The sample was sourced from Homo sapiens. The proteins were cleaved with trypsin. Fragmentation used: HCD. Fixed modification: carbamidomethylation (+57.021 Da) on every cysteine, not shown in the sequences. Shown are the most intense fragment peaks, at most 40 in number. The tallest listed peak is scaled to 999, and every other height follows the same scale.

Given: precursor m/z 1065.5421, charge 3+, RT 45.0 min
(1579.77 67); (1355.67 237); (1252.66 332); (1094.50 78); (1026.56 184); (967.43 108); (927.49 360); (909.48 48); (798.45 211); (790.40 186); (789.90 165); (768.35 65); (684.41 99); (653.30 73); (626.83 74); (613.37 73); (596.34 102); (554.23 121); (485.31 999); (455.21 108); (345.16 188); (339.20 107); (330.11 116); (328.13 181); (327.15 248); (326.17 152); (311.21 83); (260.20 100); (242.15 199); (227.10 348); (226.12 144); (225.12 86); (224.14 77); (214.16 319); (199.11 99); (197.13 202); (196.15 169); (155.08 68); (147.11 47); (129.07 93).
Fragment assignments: 129.07 internal-GA, 147.11 y1, 155.08 internal-PG, 199.11 internal-PE-CO, 214.16 internal-QI-CO, 226.12 internal-QP, 227.10 internal-PE, 242.15 internal-QI, 260.20 y2, 326.17 internal-PEV, 339.20 internal-PGAL, 455.21 internal-PEVE, 485.31 y5, 596.34 y6-NH3, 613.37 y6, 626.83 y12(2+), 684.41 y7, 798.45 y8, 909.48 y9-H2O, 927.49 y9, 1026.56 y10, 1252.66 y12, 1355.67 b22(2+)
ID: QFKTQQYYNVLKQICPEVENAQPGALK [very likely]
PTMs: only the fixed ones; Theoretical neutral mass: 3193.6230 Da; Explained intensity: 67%; Cleavages seen: 9 of 26; Precursor neutral mass: 3193.604 Da; Order taken from the database: Q1-C15, P16-E17, P23-A25